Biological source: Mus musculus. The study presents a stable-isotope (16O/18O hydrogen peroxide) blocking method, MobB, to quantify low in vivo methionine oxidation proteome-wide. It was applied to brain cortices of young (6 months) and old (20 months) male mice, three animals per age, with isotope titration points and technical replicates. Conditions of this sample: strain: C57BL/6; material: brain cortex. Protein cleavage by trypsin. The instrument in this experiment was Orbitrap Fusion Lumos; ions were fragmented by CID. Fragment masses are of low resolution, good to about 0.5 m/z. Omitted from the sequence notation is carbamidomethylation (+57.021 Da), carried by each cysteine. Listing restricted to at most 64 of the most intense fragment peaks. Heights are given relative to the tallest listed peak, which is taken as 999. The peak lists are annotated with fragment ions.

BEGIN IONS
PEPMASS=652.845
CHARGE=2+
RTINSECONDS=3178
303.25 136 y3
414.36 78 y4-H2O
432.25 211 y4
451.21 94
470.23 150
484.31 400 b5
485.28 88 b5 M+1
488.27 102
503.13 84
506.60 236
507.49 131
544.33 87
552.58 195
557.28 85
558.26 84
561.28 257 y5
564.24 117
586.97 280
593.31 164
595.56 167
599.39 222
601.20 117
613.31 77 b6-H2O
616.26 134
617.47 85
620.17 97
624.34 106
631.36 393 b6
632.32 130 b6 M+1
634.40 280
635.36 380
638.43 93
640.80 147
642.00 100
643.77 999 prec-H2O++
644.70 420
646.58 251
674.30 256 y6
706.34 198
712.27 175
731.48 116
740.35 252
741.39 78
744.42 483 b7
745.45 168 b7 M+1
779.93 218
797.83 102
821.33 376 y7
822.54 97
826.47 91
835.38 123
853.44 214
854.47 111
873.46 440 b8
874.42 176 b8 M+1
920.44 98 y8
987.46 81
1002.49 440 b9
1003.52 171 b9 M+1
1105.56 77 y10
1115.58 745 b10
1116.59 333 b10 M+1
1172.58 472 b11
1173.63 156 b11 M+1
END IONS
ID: KAGQVFLEELGN, confident, 99%
Calculated monoisotopic mass: 1303.6772 Da
Explained intensity: 53%
Cleavages seen: 9 of 11
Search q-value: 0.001
Protein match: 2',3'-cyclic-nucleotide 3'-phosphodiesterase (Cnp, P16330)
Location: 203-214
Taxon: Mus musculus
Measured neutral mass: 1303.675 Da
Cleavage: one end was not made by the enzyme
Residues the ladder does not order: K1-A2, G3-Q4